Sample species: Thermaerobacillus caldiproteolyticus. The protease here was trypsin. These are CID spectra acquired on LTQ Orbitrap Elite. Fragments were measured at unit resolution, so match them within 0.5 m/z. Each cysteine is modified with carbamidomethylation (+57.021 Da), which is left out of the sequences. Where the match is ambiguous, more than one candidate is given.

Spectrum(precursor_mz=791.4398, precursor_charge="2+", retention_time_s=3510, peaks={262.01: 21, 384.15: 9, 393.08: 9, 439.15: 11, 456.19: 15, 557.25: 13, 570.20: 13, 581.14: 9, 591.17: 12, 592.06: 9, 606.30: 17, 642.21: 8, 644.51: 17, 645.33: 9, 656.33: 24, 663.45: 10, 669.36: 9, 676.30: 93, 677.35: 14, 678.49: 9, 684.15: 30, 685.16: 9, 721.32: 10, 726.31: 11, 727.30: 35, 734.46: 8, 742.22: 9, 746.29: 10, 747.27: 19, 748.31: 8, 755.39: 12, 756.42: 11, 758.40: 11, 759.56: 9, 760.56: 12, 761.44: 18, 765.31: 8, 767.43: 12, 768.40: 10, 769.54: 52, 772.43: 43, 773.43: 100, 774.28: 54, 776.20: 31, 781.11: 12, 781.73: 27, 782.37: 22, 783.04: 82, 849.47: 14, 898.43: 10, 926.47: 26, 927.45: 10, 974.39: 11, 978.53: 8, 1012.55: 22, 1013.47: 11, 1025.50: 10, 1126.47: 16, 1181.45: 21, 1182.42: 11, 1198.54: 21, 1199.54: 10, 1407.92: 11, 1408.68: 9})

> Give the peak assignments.
456.19 y4, 557.25 y5 +T, 656.33 y6 +V, 898.43 y8 +IE, 1012.55 y9 +N, 1198.54 y11 +GE, 734.46 y13++ +IR, 384.15 b3 +NIR, 570.20 b5 +GE, 684.15 b6 +N, 926.47 b8 +IE, 1025.50 b9 +V, 1126.47 b10 +T, 439.15 y4-NH3, 782.37 prec-H2O++, 685.16 b6 iso1, 927.45 b8 iso1, 1013.47 y9 iso1, 1199.54 y11 iso1

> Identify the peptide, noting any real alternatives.
* NIRGENIEVTPALR - 99%

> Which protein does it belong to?
Ribosome hibernation promoting factor (hpf, A0A7V9Z5W7), residues 4 to 17.

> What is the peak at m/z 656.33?
The peak at m/z 656.33 is y6: the last 6 residues (VTPALR), charge 1+.

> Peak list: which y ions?
y4, y5, y6, y8, y9, y11 and y13.

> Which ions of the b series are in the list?
b3, b5, b6, b8, b9 and b10.